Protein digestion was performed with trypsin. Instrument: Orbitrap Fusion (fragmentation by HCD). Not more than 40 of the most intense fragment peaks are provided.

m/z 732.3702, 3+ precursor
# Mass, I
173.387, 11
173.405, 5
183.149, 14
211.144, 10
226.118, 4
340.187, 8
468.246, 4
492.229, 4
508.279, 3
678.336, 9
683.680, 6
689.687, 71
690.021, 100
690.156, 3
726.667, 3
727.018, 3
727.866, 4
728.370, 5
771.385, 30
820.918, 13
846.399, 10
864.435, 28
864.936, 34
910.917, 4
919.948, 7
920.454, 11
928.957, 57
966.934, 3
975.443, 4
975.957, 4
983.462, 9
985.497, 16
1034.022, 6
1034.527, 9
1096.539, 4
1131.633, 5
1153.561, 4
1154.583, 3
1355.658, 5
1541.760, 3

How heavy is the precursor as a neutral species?
2194.089 Da, obtained as 3 × (m/z − 1.00728).

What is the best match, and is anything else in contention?
1. GAPIESVSVTTGLHGIDRPSSD (0.99)

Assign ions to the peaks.
int(PI-CO) 183.149, int(PI) 211.144, b3 226.118, int(PIE) 340.187, b5 468.246, y9++ 492.229, y13++ 678.336, y20+++ 689.687, y20+++ isotope 690.021, y14++ 727.866, y14++ isotope 728.370, y15++ 771.385, y16++ 820.918, y8 846.399, y17++ 864.435, y17++ isotope 864.936, y18-H2O++ 919.948, y18-H2O++ isotope 920.454, y18++ 928.957, y9 983.462, y19++ 985.497, y20++ 1034.022, y20++ isotope 1034.527, y10 1096.539, y11 1153.561, y13 1355.658, y15 1541.760